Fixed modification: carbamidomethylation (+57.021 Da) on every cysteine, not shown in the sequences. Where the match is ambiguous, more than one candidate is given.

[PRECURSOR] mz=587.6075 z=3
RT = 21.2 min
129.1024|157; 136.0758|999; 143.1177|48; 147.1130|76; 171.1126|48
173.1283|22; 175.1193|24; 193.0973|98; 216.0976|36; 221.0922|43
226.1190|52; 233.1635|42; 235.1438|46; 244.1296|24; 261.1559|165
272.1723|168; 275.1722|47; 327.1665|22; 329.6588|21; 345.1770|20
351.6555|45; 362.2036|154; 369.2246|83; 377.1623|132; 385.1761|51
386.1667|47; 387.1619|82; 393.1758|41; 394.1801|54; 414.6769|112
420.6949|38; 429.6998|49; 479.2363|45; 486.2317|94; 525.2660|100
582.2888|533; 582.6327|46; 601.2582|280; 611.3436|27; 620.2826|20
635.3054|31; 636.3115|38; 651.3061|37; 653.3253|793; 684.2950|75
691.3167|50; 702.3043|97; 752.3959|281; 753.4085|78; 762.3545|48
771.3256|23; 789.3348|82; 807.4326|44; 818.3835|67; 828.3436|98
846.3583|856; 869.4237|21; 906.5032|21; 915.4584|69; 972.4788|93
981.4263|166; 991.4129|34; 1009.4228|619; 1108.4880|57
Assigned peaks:
m/z 147.1130: y1 +K
m/z 261.1559: y2 +N
m/z 362.2036: y3 +T
m/z 525.2660: y4 +Y
m/z 582.2888: y5 +G
m/z 653.3253: y6 +A
m/z 327.1665: y6++
m/z 752.3959: y7 +V
m/z 915.4584: y8 +Y
m/z 972.4788: y9 +G
m/z 387.1619: b3 +RDD
m/z 486.2317: b4 +V
m/z 601.2582: b5 +D
m/z 702.3043: b6 +T
m/z 351.6555: b6++
m/z 789.3348: b7 +S
m/z 846.3583: b8 +G
m/z 1009.4228: b9 +Y
m/z 1108.4880: b10 +V
m/z 129.1024: y1-H2O
m/z 244.1296: y2-NH3
m/z 345.1770: y3-NH3
m/z 684.2950: b6-H2O
m/z 771.3256: b7-H2O
m/z 386.1667: b7-H2O++
m/z 828.3436: b8-H2O
m/z 414.6769: b8-H2O++
m/z 991.4129: b9-H2O
m/z 981.4263: a9
m/z 143.1177: VA-CO internal
m/z 171.1126: VA internal
m/z 193.0973: GY-CO internal
m/z 216.0976: TN internal
m/z 221.0922: GY internal
m/z 393.1758: AGYT internal
m/z 136.0758: imm Y
Candidate: RDDVDTSGYVAGYTNK
Assignment confidence: 99%
Modified residues: none; Share of listed intensity explained: 82%; Backbone bonds with an ion: 13 of 15

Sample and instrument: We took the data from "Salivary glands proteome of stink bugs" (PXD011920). The sample: material: salivary glands (mature females); extract: soluble protein, trypsin digest. Digestion of the proteins employed trypsin. The instrument in this experiment was Q Exactive Plus.